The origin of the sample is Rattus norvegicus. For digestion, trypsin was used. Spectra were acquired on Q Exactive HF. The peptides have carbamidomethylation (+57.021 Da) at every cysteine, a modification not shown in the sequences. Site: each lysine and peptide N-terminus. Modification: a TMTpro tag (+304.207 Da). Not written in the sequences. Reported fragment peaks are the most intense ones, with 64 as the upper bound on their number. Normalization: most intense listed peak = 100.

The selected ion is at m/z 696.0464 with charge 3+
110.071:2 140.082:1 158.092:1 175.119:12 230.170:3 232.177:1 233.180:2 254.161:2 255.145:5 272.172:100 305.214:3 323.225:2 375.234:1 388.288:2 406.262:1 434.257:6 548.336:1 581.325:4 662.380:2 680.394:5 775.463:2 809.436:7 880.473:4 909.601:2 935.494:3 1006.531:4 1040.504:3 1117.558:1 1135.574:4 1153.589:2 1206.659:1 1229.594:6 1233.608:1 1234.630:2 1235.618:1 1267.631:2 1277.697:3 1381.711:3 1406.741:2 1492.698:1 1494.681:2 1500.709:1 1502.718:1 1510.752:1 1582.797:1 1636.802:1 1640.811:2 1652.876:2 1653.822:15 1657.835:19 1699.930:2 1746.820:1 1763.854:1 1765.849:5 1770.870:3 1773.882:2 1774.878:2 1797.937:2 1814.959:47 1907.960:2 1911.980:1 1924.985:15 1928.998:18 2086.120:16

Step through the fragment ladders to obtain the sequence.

Precursor neutral mass is 2085.117 Da (m/z 696.0464, charge state 3+).

y series, reading in from the C-terminus, initial value water plus a proton (19.018):
y1 175.119: +156.101 = R
y2 272.172: +97.053 = P
y ion 1206.659: +934.487 = a gap, left open
y ion 1277.697: +71.038 = A
y ion 1406.741: +129.044 = E
y ion 1652.876: +246.135 = a mass that would fit F + V
From the final y ion to the full peptide (MH+): 433.25 = E with the terminal +304.21

b ions: N-terminus first, starting mass one proton (1.007):
b1 434.257: +433.250 = E with the terminal +304.21
b2 581.325: +147.068 = F
b3 680.394: +99.069 = V
b4 809.436: +129.042 = E
b5 880.473: +71.037 = A
b6 1040.504: +160.031 = C(+57.02)
b7 1153.589: +113.085 = L/I
b8 1267.631: +114.042 = N
b9 1699.930: +432.299 = K(+304.21)
b10 1814.959: +115.029 = D
From the final b ion to the full peptide (MH+, water subtracted): 253.16 = a mass that would fit P + R

Matched to EFVEACLNKDPR, 2085.117 Da calc. The mass differences alone cannot distinguish L from I.

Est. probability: 99%
Ion assignments: {"158.09": "y1-NH3+", "175.12": "y1+", "254.16": "y2-H2O+", "255.15": "y2-NH3+", "272.17": "y2+", "305.21": "intact tag", "406.26": "a1+", "434.26": "b1+", "548.34": "int. KD", "581.33": "b2+", "662.38": "b3-H2O+", "680.39": "b3+", "775.46": "int. LNKD", "809.44": "b4+", "880.47": "b5+", "1040.50": "b6+", "1135.57": "b7-H2O+", "1153.59": "b7+", "1206.66": "y7+", "1267.63": "b8+", "1277.70": "y8+", "1406.74": "y9+", "1652.88": "y11+", "1699.93": "b9+", "1797.94": "b10-NH3+", "1814.96": "b10+", "2086.12": "prec+"}